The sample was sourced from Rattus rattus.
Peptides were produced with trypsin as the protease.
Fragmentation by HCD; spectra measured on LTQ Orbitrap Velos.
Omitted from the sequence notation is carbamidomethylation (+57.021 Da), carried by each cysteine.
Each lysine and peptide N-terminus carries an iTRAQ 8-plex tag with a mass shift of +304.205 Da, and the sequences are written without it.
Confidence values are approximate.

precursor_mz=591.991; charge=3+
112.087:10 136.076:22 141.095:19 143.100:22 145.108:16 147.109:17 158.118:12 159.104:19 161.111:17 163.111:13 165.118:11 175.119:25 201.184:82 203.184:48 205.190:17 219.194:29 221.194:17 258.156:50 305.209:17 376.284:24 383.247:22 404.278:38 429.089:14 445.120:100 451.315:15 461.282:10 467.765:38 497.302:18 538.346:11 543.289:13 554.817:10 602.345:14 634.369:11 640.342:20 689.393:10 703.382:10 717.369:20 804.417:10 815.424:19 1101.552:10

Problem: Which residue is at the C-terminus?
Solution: Lysine, K.

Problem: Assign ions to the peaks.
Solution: {"451.315": "y1", "538.346": "y2", "383.247": "y4^2+", "497.302": "y6^2+", "554.817": "y7^2+", "404.278": "b1", "602.345": "b3-64", "717.369": "b4-64", "376.284": "a1", "112.087": "imm. R-17", "305.209": "cleaved tag"}

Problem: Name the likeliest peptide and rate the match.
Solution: {"VM(+15.99)DDLDRASK": "99%"}

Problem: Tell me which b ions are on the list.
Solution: b1.

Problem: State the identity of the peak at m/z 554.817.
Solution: Assignment for m/z 554.817: y7^2+, i.e. the last 7 residues (DLDRASK), charge 2+.